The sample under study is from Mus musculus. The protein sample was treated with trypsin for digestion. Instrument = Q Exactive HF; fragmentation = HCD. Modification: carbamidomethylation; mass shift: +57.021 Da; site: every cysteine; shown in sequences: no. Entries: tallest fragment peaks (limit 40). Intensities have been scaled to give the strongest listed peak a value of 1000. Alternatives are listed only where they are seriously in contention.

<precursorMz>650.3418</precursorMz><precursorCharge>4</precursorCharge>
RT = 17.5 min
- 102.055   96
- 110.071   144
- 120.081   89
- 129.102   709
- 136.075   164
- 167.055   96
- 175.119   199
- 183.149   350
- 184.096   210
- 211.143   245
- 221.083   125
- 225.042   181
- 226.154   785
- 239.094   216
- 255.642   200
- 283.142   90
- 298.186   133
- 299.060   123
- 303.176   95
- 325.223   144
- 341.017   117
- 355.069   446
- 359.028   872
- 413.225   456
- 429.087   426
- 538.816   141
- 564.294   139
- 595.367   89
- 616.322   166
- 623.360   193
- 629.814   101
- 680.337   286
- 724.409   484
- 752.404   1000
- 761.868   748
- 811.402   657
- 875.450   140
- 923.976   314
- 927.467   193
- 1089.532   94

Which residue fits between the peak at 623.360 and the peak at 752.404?
The gap equals 129.044 and corresponds to glutamate (E), which has a residue mass of 129.043.

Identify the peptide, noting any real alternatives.
ARGQPLEPKVYTMGPPREELSSR [99%]

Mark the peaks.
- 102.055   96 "E immonium"
- 110.071   144 "n/a"
- 120.081   89 "n/a"
- 129.102   709 "n/a"
- 136.075   164 "Y immonium"
- 167.055   96 "n/a"
- 175.119   199 "y1"
- 183.149   350 "int. PL-CO"
- 184.096   210 "n/a"
- 211.143   245 "int. PL"
- 221.083   125 "n/a"
- 225.042   181 "n/a"
- 226.154   785 "int. PK"
- 239.094   216 "n/a"
- 255.642   200 "b5^2+"
- 283.142   90 "int. GQP"
- 298.186   133 "n/a"
- 299.060   123 "n/a"
- 303.176   95 "b6-H2O^2+"
- 325.223   144 "int. PKV"
- 341.017   117 "n/a"
- 355.069   446 "n/a"
- 359.028   872 "n/a"
- 413.225   456 "b4"
- 429.087   426 "n/a"
- 538.816   141 "b10^2+"
- 564.294   139 "y10^2+"
- 595.367   89 "a6"
- 616.322   166 "y16^3+"
- 623.360   193 "b6"
- 629.814   101 "y11^2+"
- 680.337   286 "y12^2+"
- 724.409   484 "a7"
- 752.404   1000 "b7"
- 761.868   748 "y13^2+"
- 811.402   657 "y14^2+"
- 875.450   140 "y15^2+"
- 923.976   314 "y16^2+"
- 927.467   193 "n/a"
- 1089.532   94 "n/a"

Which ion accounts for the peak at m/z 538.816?
At m/z 538.816: b10^2+, corresponding to the first 10 residues (ARGQPLEPKV), charge 2+.

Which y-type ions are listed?
y1, y10, y11, y12, y13, y14, y15 and y16.

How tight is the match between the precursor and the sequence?
The deviation from the calculated m/z of 650.3419 is -0.1 ppm.